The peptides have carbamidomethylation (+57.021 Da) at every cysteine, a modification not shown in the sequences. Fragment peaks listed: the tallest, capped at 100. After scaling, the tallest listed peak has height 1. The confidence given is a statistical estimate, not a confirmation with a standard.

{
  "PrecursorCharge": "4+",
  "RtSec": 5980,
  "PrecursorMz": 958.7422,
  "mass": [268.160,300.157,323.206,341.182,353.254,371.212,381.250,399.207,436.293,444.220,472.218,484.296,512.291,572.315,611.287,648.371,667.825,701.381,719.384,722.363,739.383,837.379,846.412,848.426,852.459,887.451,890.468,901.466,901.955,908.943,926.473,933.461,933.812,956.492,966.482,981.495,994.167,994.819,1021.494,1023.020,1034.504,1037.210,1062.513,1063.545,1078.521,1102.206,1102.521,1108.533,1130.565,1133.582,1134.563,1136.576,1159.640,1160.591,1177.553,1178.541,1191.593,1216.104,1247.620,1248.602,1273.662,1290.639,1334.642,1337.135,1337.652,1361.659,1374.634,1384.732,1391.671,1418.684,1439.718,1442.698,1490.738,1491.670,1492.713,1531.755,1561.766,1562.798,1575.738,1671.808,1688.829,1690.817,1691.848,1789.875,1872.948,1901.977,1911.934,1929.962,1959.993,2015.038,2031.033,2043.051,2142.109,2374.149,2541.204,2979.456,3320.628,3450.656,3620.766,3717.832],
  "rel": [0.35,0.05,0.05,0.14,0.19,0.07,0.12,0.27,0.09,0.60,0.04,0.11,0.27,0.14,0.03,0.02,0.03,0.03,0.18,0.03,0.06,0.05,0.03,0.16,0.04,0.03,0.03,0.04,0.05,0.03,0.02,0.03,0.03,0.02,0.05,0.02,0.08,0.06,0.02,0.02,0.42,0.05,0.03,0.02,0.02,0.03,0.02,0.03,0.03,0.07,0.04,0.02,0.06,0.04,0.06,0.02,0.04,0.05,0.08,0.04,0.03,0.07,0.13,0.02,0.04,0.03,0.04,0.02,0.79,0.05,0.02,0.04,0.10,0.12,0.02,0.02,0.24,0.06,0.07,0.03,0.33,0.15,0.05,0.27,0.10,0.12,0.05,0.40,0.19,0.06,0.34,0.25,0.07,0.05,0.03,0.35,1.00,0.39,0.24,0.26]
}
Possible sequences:
- LPGLMPDKPPLNQGDDIAGIVEAVGSNVWEFKPGDR (99%)
PTMs: none
Formula: C171H267N45O53S
Calculated monoisotopic mass: 3830.9302 Da
Error: +2.5 ppm
Share of listed intensity explained: 71%
Protein: Enoyl reductase (ER) domain-containing protein (SMACR_06438, A0A8S8ZKD0)
Species: Sordaria macrospora
Measured neutral mass: 3830.940 Da
Stretches of unproven order: L1-L4, P6-K8, P9-L11, N12-Q13, P33-R36
Annotated peaks: {"444.22": "y4", "572.32": "y5", "719.38": "y6", "848.43": "y7", "1034.50": "y8", "1133.58": "y9", "1247.62": "y10", "1334.64": "y11", "667.83": "y11 2+", "1391.67": "y12", "1490.74": "y13", "1561.77": "y14", "1690.82": "y15", "1789.88": "y16", "1959.99": "y18", "2031.03": "y19", "2374.15": "y22", "1216.10": "y23 2+", "1337.14": "y25 2+", "994.17": "y28 3+", "3320.63": "y31", "381.25": "b4", "512.29": "b5", "852.46": "b8", "1159.64": "b11", "701.38": "b13 2+", "1688.83": "b16", "901.47": "b17 2+", "1872.95": "b18", "1929.96": "b19", "2043.05": "b20", "2142.11": "b21", "1374.63": "y12-NH3", "1063.55": "y20-H2O 2+", "2541.20": "y24-H2O", "1384.73": "b13-NH3", "1671.81": "b16-NH3", "1911.93": "b19-H2O", "956.49": "b19-H2O 2+", "353.25": "a4", "484.30": "a5", "1901.98": "a19", "300.16": "internal-DIA", "323.21": "internal-KPP", "341.18": "internal-PDK", "399.21": "internal-PGLM", "436.29": "internal-KPPL", "472.22": "internal-MPDK", "611.29": "internal-PGLMPD", "648.37": "internal-PDKPPL"}

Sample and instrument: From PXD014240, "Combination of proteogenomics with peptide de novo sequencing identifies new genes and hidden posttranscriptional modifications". The sample was prepared from Sordaria macrospora. Conditions of this sample: strain: R19027 (wild type); genotype: wild type; genome: PRJNA391581; material: mycelium; time: 7 days; medium: BMM liquid medium; method: trypsin digestion, pH 8. Proteins were cut into peptides with trypsin.